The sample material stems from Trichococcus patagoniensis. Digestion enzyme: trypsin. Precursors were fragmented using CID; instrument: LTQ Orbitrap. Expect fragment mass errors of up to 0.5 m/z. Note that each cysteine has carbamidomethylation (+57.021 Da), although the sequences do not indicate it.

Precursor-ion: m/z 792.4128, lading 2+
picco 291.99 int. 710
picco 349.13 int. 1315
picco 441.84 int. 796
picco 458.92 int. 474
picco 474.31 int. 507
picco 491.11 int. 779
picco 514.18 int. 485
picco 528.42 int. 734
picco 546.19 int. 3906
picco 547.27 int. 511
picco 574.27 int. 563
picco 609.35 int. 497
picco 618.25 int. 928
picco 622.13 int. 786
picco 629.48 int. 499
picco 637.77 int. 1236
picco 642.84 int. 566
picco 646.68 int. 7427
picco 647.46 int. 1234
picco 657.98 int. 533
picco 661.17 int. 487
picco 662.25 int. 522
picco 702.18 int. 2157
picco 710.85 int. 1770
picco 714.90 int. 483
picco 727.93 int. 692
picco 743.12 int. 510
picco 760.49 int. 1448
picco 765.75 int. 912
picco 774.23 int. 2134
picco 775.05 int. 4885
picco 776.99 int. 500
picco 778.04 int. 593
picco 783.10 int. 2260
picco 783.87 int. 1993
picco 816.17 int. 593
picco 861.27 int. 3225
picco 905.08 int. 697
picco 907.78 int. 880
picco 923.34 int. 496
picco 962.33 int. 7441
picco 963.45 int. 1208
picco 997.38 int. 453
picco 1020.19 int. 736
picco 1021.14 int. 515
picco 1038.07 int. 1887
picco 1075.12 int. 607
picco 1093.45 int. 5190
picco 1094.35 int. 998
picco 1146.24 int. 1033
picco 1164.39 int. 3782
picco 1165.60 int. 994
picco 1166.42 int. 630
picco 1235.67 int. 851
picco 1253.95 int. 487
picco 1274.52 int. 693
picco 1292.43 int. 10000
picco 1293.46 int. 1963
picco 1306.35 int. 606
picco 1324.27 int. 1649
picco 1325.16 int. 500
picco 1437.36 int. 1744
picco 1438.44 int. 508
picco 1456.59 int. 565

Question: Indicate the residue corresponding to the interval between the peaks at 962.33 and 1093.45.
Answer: That is a gap of 131.12, so it matches methionine (M) (residue mass 131.04).

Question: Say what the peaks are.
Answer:
546.19: y5
661.17: y6
760.49: y7
861.27: y8
962.33: y9
1093.45: y10
1164.39: y11
1235.67: y12
1292.43: y13
646.68: y13(2+)
710.85: y14(2+)
291.99: b2
349.13: b3
491.11: b5
622.13: b6
923.34: b9
1038.07: b10
1324.27: b13
1437.36: b14
743.12: y7-NH3
1274.52: y13-H2O
637.77: y13-H2O(2+)
905.08: b9-H2O
1020.19: b10-H2O
1306.35: b13-H2O
618.25: y12(2+) or b12-H2O(2+)
783.10: p-H2O(2+)
963.45: y9 M+1
1094.35: y10 M+1
1293.46: y13 M+1
1325.16: b13 M+1
1438.44: b14 M+1

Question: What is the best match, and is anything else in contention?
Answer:
  YQGAAMTTVDKSALK (secure)

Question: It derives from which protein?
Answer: Formate/nitrite transporter FocA (FNT family) (C8U37_101174, A0A2T5IR80), residues 5 to 19.

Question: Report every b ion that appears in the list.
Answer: b2, b3, b5, b6, b9, b10, b13 and b14.